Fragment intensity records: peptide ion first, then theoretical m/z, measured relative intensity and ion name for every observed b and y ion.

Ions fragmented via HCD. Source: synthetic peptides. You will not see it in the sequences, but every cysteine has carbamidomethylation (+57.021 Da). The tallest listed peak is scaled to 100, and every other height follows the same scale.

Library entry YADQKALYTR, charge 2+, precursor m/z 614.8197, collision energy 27
175.119	16	y1
235.108	26	b2
276.167	13	y2
350.135	23	b3
376.227	4	y6(2+)
439.230	23	y3
440.256	30	y7(2+)
478.193	20	b4
497.769	60	y8(2+)
533.288	48	y9(2+)
552.314	29	y4
623.351	100	y5
677.325	9	b6
751.446	48	y6
790.409	8	b7
879.505	25	y7
953.473	4	b8
994.532	32	y8
1054.520	5	b9
1065.569	5	y9

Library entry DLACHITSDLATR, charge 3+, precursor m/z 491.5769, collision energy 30
175.119	29	y1
229.118	51	b2
276.167	15	y2
300.155	4	b3
347.204	43	y3
460.288	40	y4
507.272	89	y9(2+)
575.315	24	y5
587.288	43	y10(2+)
597.245	4	b5
622.806	93	y11(2+)
662.347	43	y6
679.348	6	y12(2+)
710.329	6	b6
763.394	100	y7
876.479	60	y8
898.409	3	b8

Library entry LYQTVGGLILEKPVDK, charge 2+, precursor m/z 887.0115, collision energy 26
147.113	9	y1
262.140	11	y2
277.155	14	b2
405.213	22	b3
458.261	49	y4
506.261	21	b4
586.356	22	y5
605.329	12	b5
662.351	4	b6
684.909	7	y13(2+)
715.398	11	y6
719.372	4	b7
748.938	46	y14(2+)
828.483	21	y7
830.469	12	y15(2+)
832.456	10	b8
941.567	23	y8
945.540	9	b9
1054.651	8	y9
1111.672	23	y10
1168.694	100	y11
1187.667	7	b11
1267.762	23	y12
1315.762	2	b12
1368.810	27	y13
1496.868	5	y14
1626.910	3	b15

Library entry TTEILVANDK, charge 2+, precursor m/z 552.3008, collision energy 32
147.113	6	y1
203.103	45	b2
262.140	14	y2
330.190	2	y6(2+)
332.145	36	b3
376.183	29	y3
386.732	1	y7(2+)
445.229	14	b4
447.220	74	y4
501.777	1	y9(2+)
546.288	72	y5
558.313	3	b5
659.372	100	y6
772.456	59	y7
901.499	68	y8
1002.547	5	y9

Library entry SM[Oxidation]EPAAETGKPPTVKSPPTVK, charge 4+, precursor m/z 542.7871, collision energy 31
147.113	25	y1
235.075	52	b2
246.181	4	y2
364.117	22	b3
378.734	9	y7(2+)
479.621	12	y14(3+)
532.207	7	b5
541.334	15	y5
569.993	8	y17(3+)
575.845	49	y11(2+)
602.344	100	y18(3+)
628.366	25	y6
645.358	25	y19(3+)
668.403	20	y13(2+)
718.927	32	y14(2+)
756.461	8	y7
783.448	17	y15(2+)
818.967	15	y16(2+)
854.486	8	y17(2+)
1150.683	7	y11

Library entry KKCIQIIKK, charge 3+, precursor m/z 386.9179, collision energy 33
129.102	100	b2(2+)
147.113	18	y1
257.197	13	b2
275.208	24	y2
388.292	14	y3
417.228	7	b3
501.376	9	y4

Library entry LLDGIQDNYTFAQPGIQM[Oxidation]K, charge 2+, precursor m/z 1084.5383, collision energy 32
147.113	1	y1
227.175	6	b2
294.148	10	y2
342.202	5	b3
399.224	21	b4
422.207	9	y3
512.308	4	b5
535.291	3	y4
592.312	4	y5
640.366	2	b6
689.365	100	y6
755.393	4	b7
817.424	4	y7
869.436	2	b8
888.461	11	y8
1032.500	3	b9
1035.529	7	y9
1136.577	11	y10
1280.616	1	b11
1299.640	4	y11
1351.653	1	b12
1413.683	2	y12
1528.710	3	y13
1576.764	2	b14
1656.769	3	y14

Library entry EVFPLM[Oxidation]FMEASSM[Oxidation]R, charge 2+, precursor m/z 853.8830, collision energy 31
175.119	12	y1
229.118	68	b2
322.154	1	y2
376.187	6	b3
409.186	7	y3
473.239	2	b4
496.218	15	y4
561.225	5	y9(2+)
567.255	25	y5
617.767	6	y10(2+)
666.293	100	y11(2+)
696.298	28	y6
733.359	2	b6
739.827	52	y12(2+)
827.339	33	y7
974.407	55	y8
1121.442	32	y9
1234.526	9	y10
1331.579	27	y11

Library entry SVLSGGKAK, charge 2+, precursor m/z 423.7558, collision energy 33
147.113	31	y1
187.108	66	b2
218.150	10	y2
300.192	6	b3
330.706	5	y7(2+)
346.245	4	y3
403.266	6	y4
460.288	29	y5
547.320	96	y6
660.404	100	y7